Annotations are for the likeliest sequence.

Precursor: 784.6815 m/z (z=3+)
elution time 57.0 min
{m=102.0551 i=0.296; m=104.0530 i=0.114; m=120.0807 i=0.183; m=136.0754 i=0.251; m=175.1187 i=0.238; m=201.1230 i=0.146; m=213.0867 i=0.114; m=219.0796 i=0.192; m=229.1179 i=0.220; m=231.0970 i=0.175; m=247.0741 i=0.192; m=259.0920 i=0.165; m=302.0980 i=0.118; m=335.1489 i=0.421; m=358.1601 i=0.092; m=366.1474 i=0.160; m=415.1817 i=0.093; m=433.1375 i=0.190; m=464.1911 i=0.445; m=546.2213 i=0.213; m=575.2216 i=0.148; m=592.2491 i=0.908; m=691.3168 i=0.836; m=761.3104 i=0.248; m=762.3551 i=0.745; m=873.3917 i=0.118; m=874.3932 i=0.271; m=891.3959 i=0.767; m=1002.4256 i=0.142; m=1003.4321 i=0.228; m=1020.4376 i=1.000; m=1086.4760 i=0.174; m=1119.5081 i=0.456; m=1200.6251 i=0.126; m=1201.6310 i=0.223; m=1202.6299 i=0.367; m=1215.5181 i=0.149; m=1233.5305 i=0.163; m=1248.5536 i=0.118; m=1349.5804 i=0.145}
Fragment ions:
| m/z | ion |
|---|---|
| 175.1187 | y1 +R |
| 335.1489 | y2 +C[+57.0215] |
| 464.1911 | y3 +E |
| 592.2491 | y4 +Q |
| 691.3168 | y5 +V |
| 762.3551 | y6 +A |
| 891.3959 | y7 +E |
| 1020.4376 | y8 +E |
| 1119.5081 | y9 +V |
| 1248.5536 | y10 +E |
| 247.0741 | b2 +MD |
| 433.1375 | b4 +AD |
| 546.2213 | b5 +L |
| 761.3104 | b7 +SQ |
| 874.3932 | b8 +L |
| 1003.4321 | b9 +Q[+0.9840] |
| 1233.5305 | b11 +TE |
| 575.2216 | y4-NH3 |
| 873.3917 | y7-H2O |
| 1002.4256 | y8-H2O |
| 1086.4760 | b10-H2O |
| 1215.5181 | b11-H2O |
| 219.0796 | a2 |
| 201.1230 | int(LS) |
| 213.0867 | int(Q[+0.9840]T-H2O) |
| 229.1179 | int(DL) |
| 231.0970 | int(Q[+0.9840]T) |
| 259.0920 | int(EE) |
| 302.0980 | int(DAD) |
| 358.1601 | int(EVE) |
| 415.1817 | int(DADL) |
| 102.0551 | imm(E) |
| 104.0530 | imm(M) |
Rank 1: MDADLSQLQ[+0.9840]TEVEEAVQEC[+57.0215]R (98%)
Modifications: deamidation on Q9 and carbamidomethylation on C19
Formula: C94H154N26O40S2
Calculated monoisotopic mass: 2351.0257 Da
Precursor mass error: -1.3 ppm
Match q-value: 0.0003
Order not fixed by the main ion series: M1-D2, A3-D4, S6-Q7

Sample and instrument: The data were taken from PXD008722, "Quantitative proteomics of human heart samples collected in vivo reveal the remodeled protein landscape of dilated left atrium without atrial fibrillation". Taxon: Homo sapiens. Recorded for this sample: material: right atrium biopsy; clinical group: mitral valve regurgitation; fraction: 12. The digestion used trypsin. Acquisition: HCD on Q Exactive.